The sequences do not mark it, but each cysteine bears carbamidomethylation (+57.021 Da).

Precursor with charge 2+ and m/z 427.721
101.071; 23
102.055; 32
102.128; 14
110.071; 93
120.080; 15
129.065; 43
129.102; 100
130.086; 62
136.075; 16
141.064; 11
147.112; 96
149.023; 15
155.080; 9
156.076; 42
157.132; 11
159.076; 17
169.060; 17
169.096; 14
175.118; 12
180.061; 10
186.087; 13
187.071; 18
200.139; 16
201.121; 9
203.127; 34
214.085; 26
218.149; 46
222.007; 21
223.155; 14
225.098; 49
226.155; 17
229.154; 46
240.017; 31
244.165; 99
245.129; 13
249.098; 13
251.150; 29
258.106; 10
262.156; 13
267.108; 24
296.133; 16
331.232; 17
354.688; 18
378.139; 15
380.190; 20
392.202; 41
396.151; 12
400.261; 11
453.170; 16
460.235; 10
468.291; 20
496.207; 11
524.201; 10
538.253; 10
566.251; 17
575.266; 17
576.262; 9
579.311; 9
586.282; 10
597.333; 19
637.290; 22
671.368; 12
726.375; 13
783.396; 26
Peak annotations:
147.112: y1 +K
218.149: y2 +A
331.232: y3 +L
468.291: y4 +H
597.333: y5 +E
726.375: y6 +E
783.396: y7 +G
392.202: y7^2
129.065: b2 +AG
258.106: b3 +E
637.290: b6 +EHL
129.102: y1-H2O
130.086: y1-NH3
200.139: y2-H2O
201.121: y2-NH3
354.688: y6-H2O^2
101.071: a2
378.139: int(EEH-H2O)
380.190: int(EHL)
396.151: int(EEH)
453.170: int(GEEH)
102.055: imm. E
110.071: imm. H
Potential peptides:
#1 AGEEHLAK - secure
Mods: none
Intensity explained: 49%
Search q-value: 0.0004
Observed mass: 853.427 Da

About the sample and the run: The proteins had been digested by trypsin. Measured on Q Exactive (HCD).